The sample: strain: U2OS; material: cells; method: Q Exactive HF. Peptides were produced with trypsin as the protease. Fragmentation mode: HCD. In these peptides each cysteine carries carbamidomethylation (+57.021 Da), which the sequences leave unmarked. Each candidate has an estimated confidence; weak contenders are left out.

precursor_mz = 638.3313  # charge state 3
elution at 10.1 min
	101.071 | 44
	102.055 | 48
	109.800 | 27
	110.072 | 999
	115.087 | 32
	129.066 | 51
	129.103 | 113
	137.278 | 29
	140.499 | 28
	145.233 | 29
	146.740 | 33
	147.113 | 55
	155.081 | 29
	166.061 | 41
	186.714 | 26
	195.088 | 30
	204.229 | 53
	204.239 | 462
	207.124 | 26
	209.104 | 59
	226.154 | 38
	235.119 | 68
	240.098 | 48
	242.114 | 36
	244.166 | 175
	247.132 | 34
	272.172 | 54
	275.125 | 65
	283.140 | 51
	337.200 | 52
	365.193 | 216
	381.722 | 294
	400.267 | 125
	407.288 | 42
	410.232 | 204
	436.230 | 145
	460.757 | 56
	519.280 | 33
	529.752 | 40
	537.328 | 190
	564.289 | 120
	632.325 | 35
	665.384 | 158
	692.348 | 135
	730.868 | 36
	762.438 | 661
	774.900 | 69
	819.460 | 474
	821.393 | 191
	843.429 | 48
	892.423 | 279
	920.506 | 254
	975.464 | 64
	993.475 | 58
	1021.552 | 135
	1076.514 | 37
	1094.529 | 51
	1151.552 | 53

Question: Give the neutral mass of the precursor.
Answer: Take the m/z, subtract 1.00728, multiply what remains by 3, and you get 1911.972 Da.

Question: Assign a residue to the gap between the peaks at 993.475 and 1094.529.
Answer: The gap equals 101.054 and corresponds to threonine (T), which has a residue mass of 101.048.

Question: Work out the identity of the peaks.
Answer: 101.071 -> a2 | 102.055 -> immonium E | 110.072 -> immonium H | 129.066 -> b2 | 129.103 -> y1-H2O | 147.113 -> y1 | 155.081 -> int(GP) | 209.104 -> int(HA) | 226.154 -> y2-H2O | 244.166 -> y2 | 283.140 -> int(GPGA) | 337.200 -> a4 | 365.193 -> b4 | 381.722 -> y7++ | 400.267 -> y3 | 410.232 -> y8++ | 436.230 -> b5 | 460.757 -> y9++ | 519.280 -> int(PGAHR) | 537.328 -> y4 | 564.289 -> b6 | 632.325 -> p-H2O+++ | 665.384 -> y6 | 692.348 -> b7 | 730.868 -> y14-NH3++ | 762.438 -> y7 | 774.900 -> y15++ | 819.460 -> y8 | 821.393 -> b8 | 843.429 -> y16++ | 892.423 -> b9 | 920.506 -> y9 | 975.464 -> b10-H2O | 993.475 -> b10 | 1021.552 -> y10 | 1076.514 -> b11-H2O | 1094.529 -> b11 | 1151.552 -> b12

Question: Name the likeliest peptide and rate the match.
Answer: AGVHAQQEATTGPGAHRPK
Certainty: firm

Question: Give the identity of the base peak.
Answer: At m/z 110.072 the ion is immonium H, which denotes the immonium ion of histidine.

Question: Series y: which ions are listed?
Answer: y1, y2, y3, y4, y6, y7, y8, y9, y10, y15 and y16.

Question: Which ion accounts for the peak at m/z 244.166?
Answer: The m/z 244.166 peak is y2, meaning the last 2 residues (PK), charge 1+.